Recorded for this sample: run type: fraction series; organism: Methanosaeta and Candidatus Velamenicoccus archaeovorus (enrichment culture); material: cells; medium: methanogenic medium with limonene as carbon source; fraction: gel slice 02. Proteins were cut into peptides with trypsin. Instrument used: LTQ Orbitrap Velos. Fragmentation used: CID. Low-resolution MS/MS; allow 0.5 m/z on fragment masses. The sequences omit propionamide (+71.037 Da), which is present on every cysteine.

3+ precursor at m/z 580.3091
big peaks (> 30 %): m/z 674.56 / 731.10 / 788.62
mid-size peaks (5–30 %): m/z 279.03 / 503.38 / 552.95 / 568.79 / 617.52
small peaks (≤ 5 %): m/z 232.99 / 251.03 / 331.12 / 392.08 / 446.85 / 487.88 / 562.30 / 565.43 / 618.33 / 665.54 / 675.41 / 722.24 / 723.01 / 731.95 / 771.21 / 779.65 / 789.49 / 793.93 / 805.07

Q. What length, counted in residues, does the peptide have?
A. Its length is 14 residues.

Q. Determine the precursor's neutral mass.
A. The expression (m/z − 1.00728) × 3 evaluates to 1737.905 Da.

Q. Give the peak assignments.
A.
ion	m/z
y8++	503.38
y9++ +V	552.95
y10++ +E	617.52
y11++ +N	674.56
y12++ +L	731.10
y13++ +D	788.62
b2+ +YD	279.03
a2+	251.03

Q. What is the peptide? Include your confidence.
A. YDLNEVILAYVDRR - very high

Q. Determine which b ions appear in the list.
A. b2.